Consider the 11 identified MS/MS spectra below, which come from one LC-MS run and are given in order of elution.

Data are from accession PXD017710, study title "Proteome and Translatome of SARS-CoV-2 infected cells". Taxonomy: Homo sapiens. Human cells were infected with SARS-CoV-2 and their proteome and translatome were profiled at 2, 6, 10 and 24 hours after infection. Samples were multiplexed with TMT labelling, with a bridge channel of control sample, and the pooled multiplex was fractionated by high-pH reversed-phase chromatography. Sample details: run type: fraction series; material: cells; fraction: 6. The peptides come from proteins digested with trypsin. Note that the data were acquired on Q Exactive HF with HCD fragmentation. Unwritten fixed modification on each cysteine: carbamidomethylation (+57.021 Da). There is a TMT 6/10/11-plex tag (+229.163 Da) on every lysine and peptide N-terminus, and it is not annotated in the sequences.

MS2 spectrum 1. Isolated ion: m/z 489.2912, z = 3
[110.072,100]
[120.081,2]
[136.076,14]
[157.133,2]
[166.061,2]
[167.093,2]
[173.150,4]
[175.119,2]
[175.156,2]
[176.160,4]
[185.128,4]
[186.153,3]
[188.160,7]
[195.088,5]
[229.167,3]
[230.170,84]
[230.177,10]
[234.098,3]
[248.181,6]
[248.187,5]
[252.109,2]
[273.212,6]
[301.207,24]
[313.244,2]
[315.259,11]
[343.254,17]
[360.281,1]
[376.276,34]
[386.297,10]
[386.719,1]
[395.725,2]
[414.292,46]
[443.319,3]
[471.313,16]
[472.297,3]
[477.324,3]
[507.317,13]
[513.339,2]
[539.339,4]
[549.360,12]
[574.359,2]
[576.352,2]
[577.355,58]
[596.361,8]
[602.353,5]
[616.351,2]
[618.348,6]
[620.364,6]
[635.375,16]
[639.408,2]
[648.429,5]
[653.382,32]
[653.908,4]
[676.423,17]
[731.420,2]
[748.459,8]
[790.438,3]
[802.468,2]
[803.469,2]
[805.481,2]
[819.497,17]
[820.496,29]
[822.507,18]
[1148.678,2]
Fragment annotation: 110.07 Imm-H; 136.08 Imm-Y; 167.09 int(HG-CO); 195.09 int(HG); 230.17 cleaved tag; 252.11 int(HGG); 273.21 a1; 301.21 b1; 376.28 y1; 386.30 a2; 395.73 y5^2; 414.29 b2; 539.34 y2; 549.36 a3; 577.36 b3; 596.36 y3; 635.38 y4-H2O; 648.43 a4; 653.38 y4; 676.42 b4; 790.44 y5
Likeliest peptide: ALYVHGGYK
Match probability: 0.99
Share of listed intensity explained: 67% | Bond coverage: 8 of 8

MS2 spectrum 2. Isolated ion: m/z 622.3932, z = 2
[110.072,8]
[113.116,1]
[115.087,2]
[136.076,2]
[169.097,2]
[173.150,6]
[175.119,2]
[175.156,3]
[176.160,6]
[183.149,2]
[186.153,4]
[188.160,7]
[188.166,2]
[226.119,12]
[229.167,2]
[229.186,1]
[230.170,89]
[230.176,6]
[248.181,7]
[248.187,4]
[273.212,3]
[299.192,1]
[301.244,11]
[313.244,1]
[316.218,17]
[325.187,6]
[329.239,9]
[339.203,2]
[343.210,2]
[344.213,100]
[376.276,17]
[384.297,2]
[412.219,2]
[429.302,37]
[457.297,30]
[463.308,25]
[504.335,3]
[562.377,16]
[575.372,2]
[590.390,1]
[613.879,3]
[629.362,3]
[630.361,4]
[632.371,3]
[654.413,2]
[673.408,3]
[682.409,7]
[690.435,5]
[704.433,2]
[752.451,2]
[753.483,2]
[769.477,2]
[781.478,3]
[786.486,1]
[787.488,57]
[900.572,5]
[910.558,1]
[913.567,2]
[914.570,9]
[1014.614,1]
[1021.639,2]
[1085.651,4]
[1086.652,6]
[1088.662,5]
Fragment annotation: 226.12 int(PQ); 230.17 cleaved tag; 316.22 a1; 325.19 int(PQV); 339.20 int(IPQ); 344.21 b1; 376.28 y1; 412.22 int(PQVS); 429.30 a2; 457.30 b2; 463.31 y2; 562.38 y3; 613.88 prec-NH3^2; 654.41 a4; 673.41 y4-NH3; 682.41 b4; 690.44 y4; 753.48 a5; 769.48 y5-H2O; 781.48 b5; 787.49 y5; 900.57 y6
Likeliest peptide: NIPQVSK
Match probability: 0.90
Alternatives: NLPQVSK, 0.05
I/L variants: identical fragment masses.
Share of listed intensity explained: 75% | Bond coverage: 6 of 6

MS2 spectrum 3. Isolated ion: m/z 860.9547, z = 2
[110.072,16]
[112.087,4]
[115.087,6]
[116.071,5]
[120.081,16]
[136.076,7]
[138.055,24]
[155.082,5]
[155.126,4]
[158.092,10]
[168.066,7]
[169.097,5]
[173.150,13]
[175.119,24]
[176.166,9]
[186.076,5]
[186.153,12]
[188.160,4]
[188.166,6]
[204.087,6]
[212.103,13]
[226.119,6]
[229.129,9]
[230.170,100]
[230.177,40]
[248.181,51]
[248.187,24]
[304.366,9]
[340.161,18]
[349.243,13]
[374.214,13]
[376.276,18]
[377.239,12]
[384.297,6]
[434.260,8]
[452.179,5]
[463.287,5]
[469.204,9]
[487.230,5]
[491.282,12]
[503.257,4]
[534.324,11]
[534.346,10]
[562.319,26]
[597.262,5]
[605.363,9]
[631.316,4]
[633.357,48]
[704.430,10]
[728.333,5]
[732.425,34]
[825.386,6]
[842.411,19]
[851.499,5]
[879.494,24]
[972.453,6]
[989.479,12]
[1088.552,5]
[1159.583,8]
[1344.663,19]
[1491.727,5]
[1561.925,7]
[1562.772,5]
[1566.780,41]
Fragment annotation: 112.09 Imm-R-NH3; 120.08 Imm-F; 158.09 y1-NH3; 175.12 y1; 229.13 y2-NH3; 230.17 cleaved tag; 340.16 int(PNQ); 349.24 a1; 374.21 y3; 377.24 b1; 434.26 b2; 463.29 a3; 469.20 int(PNQE); 487.23 int(FPNQ); 491.28 b3; 503.26 y4; 534.32 a4; 562.32 b4; 597.26 int(PNQEQ); 605.36 a5; 631.32 y5; 633.36 b5; 704.43 a6; 728.33 y6-NH3; 732.43 b6; 825.39 y7-NH3; 842.41 y7; 851.50 a7; 879.49 b7; 972.45 y8-NH3; 989.48 y8; 1088.55 y9; 1159.58 y10; 1344.66 y13
Likeliest peptide: FGGAAVFPNQEQAR
Match probability: 0.99
Share of listed intensity explained: 58% | Bond coverage: 11 of 13

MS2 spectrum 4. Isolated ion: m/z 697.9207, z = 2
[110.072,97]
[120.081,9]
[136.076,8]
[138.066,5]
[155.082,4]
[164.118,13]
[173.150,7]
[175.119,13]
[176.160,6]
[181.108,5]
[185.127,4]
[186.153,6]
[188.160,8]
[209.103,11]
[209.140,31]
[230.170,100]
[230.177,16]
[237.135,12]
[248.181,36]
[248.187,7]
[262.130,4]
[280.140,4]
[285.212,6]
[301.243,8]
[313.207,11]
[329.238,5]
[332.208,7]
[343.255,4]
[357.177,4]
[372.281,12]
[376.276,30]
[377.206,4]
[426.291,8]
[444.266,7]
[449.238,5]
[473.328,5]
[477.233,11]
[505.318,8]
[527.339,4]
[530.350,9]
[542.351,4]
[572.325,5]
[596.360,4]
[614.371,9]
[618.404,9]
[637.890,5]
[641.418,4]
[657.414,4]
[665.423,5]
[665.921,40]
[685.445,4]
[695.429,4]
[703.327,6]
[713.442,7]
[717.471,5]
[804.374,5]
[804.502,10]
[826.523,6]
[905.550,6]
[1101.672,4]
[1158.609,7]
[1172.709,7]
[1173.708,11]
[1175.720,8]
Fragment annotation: 230.17 cleaved tag; 376.28 y1; 377.21 b1; 426.29 b2-CH4SO; 505.32 y2; 527.34 b3-CH4SO; 614.37 b4-CH4SO; 618.40 y3; 665.92 prec-CH4SO^2; 713.44 b5-CH4SO; 717.47 y4; 804.50 y5; 826.52 b6-CH4SO; 905.55 y6
Likeliest peptide: M[Oxidation]ITSVLEK
Match probability: 0.90
Share of listed intensity explained: 33% | Bond coverage: 7 of 7

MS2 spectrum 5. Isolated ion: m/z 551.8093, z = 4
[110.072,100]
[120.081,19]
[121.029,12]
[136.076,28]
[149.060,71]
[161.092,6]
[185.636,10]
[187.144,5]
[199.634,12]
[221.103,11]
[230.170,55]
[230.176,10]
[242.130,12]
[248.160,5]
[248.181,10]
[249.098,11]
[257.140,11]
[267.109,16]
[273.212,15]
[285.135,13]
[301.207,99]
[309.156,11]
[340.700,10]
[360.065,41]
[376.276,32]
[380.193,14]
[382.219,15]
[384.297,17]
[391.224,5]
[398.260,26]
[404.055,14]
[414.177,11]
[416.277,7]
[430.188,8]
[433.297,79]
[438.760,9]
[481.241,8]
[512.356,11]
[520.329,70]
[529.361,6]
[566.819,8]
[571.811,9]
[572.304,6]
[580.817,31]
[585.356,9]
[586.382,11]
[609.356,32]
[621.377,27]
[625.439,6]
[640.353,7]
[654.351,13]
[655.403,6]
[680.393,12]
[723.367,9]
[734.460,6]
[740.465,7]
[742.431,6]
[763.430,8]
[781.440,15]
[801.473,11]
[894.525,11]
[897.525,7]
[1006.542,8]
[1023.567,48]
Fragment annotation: 110.07 Imm-H; 120.08 Imm-F; 136.08 Imm-Y; 230.17 cleaved tag; 249.10 int(EH-H2O); 257.14 int(HF-CO); 267.11 int(EH); 273.21 a1; 285.14 int(HF); 301.21 b1; 309.16 int(PPN); 376.28 y1; 380.19 int(LEH); 398.26 b2; 414.18 int(EHF); 433.30 y2; 481.24 int(TLEH); 520.33 y3; 571.81 b9-H2O^2; 572.30 b9-NH3^2; 580.82 b9^2; 609.36 b4; 621.38 y4; 654.35 b10^2; 680.39 b5; 734.46 y5; 763.43 b6-H2O; 781.44 b6; 894.53 b7; 897.53 y6; 1006.54 b8-NH3; 1023.57 b8
Likeliest peptide: APPNATLEHFYLTSGK
Match probability: 0.99
Share of listed intensity explained: 69% | Bond coverage: 14 of 15

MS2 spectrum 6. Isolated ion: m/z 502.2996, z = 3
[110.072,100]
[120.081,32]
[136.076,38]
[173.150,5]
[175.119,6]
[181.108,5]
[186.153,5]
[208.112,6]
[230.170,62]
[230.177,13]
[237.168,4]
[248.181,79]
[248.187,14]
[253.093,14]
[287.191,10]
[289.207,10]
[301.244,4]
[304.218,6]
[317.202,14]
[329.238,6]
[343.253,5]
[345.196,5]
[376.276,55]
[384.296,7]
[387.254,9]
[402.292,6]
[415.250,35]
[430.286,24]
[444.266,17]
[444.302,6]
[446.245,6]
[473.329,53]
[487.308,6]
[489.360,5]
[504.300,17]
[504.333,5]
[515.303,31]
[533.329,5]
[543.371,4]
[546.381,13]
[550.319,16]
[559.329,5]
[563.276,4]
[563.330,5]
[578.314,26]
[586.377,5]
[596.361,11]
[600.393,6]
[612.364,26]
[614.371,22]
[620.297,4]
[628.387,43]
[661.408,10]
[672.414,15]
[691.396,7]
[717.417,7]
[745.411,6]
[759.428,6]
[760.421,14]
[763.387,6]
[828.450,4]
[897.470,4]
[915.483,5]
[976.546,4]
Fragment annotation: 230.17 cleaved tag; 237.17 y2^2; 301.24 a1; 329.24 b1; 376.28 y1; 444.27 b2; 473.33 y2; 487.31 a3; 515.30 b3; 600.39 a4; 628.39 b4; 759.43 b5; 828.45 b6-H2O; 915.48 b7-H2O
Likeliest peptide: VDALMSSVPK
Match probability: 0.95
Share of listed intensity explained: 30% | Bond coverage: 7 of 9
Likely interfering peptide: SIPSMVDGLK, 3+, precursor 502.30. Ions: 430.29 b2; 489.36 y2; 546.38 y3; 614.37 b4; 661.41 y4; 745.41 b5

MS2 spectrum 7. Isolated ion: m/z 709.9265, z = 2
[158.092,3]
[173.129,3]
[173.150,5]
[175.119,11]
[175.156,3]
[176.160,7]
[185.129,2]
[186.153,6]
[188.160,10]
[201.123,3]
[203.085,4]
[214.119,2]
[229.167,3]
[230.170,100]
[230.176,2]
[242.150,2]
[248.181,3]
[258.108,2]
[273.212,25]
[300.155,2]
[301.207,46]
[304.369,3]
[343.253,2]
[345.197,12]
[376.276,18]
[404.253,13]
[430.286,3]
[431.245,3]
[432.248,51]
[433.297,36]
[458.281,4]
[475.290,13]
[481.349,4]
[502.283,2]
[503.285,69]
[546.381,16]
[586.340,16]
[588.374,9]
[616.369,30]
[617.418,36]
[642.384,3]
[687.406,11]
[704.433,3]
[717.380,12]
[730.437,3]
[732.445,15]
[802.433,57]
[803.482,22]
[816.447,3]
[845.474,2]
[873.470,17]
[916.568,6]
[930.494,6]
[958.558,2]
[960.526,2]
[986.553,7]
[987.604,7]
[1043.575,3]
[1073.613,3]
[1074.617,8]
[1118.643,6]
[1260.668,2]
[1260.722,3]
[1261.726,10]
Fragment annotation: 185.13 int(AI); 203.09 int(MA); 230.17 cleaved tag; 242.15 int(ALG); 258.11 int(ADA); 273.21 a1; 300.16 int(IAD); 301.21 b1; 376.28 y1; 404.25 a2; 432.25 b2; 433.30 y2; 475.29 a3; 503.29 b3; 546.38 y3; 588.37 a4; 616.37 b4; 617.42 y4; 687.41 b5; 732.45 y5; 802.43 b6; 803.48 y6; 845.47 a7; 873.47 b7; 916.57 y7; 958.56 a8; 986.55 b8; 987.60 y8; 1043.58 b9; 1118.64 y9
Likeliest peptide: AMAIADALGK
Match probability: 0.99
Share of listed intensity explained: 79% | Bond coverage: 9 of 9
Likely interfering peptide: DLQMVNISLR, 2+, precursor 709.41. Ions: 175.12 y1; 458.28 b2; 586.34 b3; 717.38 b4; 816.45 b5; 930.49 b6; 960.53 y8; 1073.61 y9

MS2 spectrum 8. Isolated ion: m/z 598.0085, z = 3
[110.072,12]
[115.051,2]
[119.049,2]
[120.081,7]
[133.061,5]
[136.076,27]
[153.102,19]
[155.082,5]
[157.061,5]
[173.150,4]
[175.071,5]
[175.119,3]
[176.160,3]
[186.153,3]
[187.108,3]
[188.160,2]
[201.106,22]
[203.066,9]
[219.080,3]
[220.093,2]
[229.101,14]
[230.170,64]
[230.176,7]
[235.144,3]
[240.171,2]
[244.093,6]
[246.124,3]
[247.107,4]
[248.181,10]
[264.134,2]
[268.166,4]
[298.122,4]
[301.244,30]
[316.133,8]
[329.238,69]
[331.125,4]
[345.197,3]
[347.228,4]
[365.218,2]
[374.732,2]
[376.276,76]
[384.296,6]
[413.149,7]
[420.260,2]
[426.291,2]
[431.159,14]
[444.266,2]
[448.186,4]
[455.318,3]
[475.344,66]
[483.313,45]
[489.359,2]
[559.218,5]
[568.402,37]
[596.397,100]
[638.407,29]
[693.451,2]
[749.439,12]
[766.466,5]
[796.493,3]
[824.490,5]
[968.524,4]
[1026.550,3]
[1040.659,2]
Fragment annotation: 136.08 Imm-Y; 155.08 int(PG); 175.07 int(SD-CO); 201.11 int(PM-CO); 203.07 int(SD); 219.08 int(MS); 229.10 int(PM); 230.17 cleaved tag; 244.09 int(DQ); 268.17 int(PGL); 298.12 int(PMS-H2O); 301.24 a1; 316.13 int(PMS); 329.24 b1; 331.13 int(SDQ); 365.22 int(PGLP); 376.28 y1; 426.29 b2; 431.16 int(PMSD); 455.32 a3; 475.34 y2; 483.31 b3; 559.22 int(PMSDQ); 568.40 a4; 596.40 b4; 638.41 y3; 693.45 b5; 749.44 y4-NH3; 766.47 y4; 796.49 a6; 824.49 b6; 968.52 y6; 1026.55 b8
Likeliest peptide: VPGLPMSDQYVK
Match probability: 0.99
Share of listed intensity explained: 83% | Bond coverage: 10 of 11

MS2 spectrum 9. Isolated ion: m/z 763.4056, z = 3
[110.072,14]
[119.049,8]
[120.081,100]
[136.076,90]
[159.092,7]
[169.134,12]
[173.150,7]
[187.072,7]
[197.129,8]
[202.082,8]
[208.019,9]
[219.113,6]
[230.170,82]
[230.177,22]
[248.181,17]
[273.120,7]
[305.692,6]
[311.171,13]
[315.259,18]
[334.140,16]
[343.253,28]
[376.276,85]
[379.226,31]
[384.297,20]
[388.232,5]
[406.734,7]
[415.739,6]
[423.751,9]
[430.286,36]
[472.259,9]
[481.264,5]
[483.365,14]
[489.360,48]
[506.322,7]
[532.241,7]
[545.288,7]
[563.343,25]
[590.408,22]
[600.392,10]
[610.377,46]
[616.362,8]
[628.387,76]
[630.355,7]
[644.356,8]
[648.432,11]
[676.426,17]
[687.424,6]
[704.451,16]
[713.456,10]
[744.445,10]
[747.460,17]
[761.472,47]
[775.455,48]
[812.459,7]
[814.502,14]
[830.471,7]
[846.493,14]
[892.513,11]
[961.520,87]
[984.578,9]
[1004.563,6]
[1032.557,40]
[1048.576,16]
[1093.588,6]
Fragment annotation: 120.08 Imm-F; 136.08 Imm-Y; 187.07 int(AD); 202.08 int(SN); 219.11 int(FA); 230.17 cleaved tag; 273.12 int(GNT); 315.26 a1; 334.14 int(FAD); 343.25 b1; 376.28 y1; 430.29 b2; 489.36 y2; 532.24 int(PTFAD); 590.41 y3; 600.39 a4; 610.38 b4-H2O; 628.39 b4; 687.42 y4-NH3; 704.45 y4; 744.45 y5-NH3; 747.46 a5; 761.47 y5; 775.46 b5; 846.49 b6; 892.51 y6; 961.52 b7; 1004.56 a8; 1032.56 b8; 1093.59 y8
Likeliest peptide: ISPTFADAYSNMGNTLK
Match probability: 0.99
Share of listed intensity explained: 72% | Bond coverage: 14 of 16

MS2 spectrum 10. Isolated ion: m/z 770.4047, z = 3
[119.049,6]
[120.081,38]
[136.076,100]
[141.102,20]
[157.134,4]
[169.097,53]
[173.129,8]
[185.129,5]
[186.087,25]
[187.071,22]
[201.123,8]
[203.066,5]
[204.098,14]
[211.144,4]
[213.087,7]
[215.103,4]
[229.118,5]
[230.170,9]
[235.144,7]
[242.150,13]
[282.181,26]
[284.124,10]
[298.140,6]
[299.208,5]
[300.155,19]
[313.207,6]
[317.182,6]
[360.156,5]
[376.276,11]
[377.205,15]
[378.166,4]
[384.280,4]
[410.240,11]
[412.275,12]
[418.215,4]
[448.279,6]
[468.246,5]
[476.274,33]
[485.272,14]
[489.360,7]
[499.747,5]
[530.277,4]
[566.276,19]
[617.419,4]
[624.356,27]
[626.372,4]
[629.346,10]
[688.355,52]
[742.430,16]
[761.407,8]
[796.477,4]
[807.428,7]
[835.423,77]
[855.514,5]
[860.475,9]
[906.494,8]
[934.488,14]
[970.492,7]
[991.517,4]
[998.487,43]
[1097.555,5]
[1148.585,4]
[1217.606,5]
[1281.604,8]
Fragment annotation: 120.08 Imm-F; 136.08 Imm-Y; 141.10 int(PA-CO); 157.13 int(IA-CO); 169.10 int(PA); 173.13 int(SI-CO); 185.13 int(IA); 186.09 y2-H2O; 187.07 y2-NH3; 201.12 int(SI); 203.07 int(DS); 204.10 y2; 211.14 int(LP); 213.09 int(PD); 215.10 int(VD); 229.12 int(DL); 230.17 cleaved tag; 242.15 int(LQ); 282.18 int(LPA); 300.16 y3-NH3; 317.18 y3; 360.16 int(PDF); 377.21 b1; 378.17 int(YVD); 410.24 int(PALQ); 412.28 b2-CH4SO; 448.28 a2; 468.25 y5-NH3; 476.27 b2; 485.27 y5; 624.36 b4-CH4SO; 688.36 b4; 807.43 a5; 835.42 b5; 934.49 b6-CH4SO; 970.49 a6; 998.49 b6; 1097.56 b7; 1148.59 b8-CH4SO; 1281.60 b9-H2O
Likeliest peptide: M[Oxidation]VPDFYVDSIADLLPALQG
Match probability: 0.99
Share of listed intensity explained: 81% | Bond coverage: 9 of 18

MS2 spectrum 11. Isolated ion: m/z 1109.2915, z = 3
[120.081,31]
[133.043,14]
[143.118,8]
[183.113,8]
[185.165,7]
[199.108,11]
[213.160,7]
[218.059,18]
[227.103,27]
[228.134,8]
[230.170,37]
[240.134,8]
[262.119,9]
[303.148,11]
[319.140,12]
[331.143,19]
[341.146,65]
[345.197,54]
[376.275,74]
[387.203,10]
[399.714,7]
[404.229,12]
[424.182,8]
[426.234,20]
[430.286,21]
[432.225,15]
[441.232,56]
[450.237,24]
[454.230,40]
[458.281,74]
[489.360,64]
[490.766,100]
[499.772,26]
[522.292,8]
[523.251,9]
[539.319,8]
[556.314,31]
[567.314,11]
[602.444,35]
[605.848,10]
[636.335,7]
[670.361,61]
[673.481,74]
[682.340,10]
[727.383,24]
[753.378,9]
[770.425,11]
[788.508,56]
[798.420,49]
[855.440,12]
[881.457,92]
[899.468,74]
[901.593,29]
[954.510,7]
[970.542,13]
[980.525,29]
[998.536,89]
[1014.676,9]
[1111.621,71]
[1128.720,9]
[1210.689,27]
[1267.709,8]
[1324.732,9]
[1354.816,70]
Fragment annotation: 120.08 Imm-F; 133.04 Imm-C(cam); 185.17 int(VL-CO); 199.11 int(PE-CO); 213.16 int(VL); 218.06 int(CG); 227.10 int(PE); 228.13 int(NL); 230.17 cleaved tag; 262.12 int(GGF); 319.14 int(GGFG); 331.14 int(GLC); 341.15 int(PEN); 345.20 b1; 376.28 y1; 430.29 a2; 454.23 int(IPEN); 458.28 b2; 489.36 y2; 567.31 int(PENLI); 602.44 y3; 670.36 b4; 673.48 y4; 682.34 int(PENLID); 727.38 b5; 770.43 a6; 788.51 y5; 798.42 b6; 881.46 b7-H2O; 899.47 b7; 901.59 y6; 970.54 a8; 980.53 b8-H2O; 998.54 b8; 1014.68 y7; 1111.62 b9; 1128.72 y8; 1210.69 b10; 1267.71 b11; 1324.73 b12; 1354.82 y10
Likeliest peptide: DIPDGATVLVGGFGLCGIPENLIDALLK
Match probability: 0.99
Share of listed intensity explained: 78% | Bond coverage: 20 of 27